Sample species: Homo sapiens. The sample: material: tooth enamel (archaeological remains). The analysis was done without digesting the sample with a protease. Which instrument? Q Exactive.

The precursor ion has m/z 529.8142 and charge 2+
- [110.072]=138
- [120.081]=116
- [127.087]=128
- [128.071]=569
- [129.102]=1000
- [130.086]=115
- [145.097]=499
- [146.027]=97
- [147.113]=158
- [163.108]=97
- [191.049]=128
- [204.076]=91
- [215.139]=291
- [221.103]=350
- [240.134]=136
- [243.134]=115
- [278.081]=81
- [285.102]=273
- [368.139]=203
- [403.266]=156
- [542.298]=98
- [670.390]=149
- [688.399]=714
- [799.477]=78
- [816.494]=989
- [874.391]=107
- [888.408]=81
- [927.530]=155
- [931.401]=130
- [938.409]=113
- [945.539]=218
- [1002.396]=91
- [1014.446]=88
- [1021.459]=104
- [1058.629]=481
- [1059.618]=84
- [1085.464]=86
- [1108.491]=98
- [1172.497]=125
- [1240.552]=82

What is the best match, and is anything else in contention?
LEKGLDGAKK
ID confidence: firm
Other contenders: none in contention

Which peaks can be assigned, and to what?
  147.113 y1
  403.266 y4
  688.399 y7
  816.494 y8
  945.539 y9
  243.134 b2
  129.102 y1-H2O
  130.086 y1-NH3
  670.390 y7-H2O
  927.530 y9-H2O
  215.139 a2

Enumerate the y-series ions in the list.
y1, y4, y7, y8 and y9.

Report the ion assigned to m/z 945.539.
The signal at m/z 945.539 corresponds to y9, namely the last 9 residues (EKGLDGAKK), charge 1+.

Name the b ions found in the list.
b2.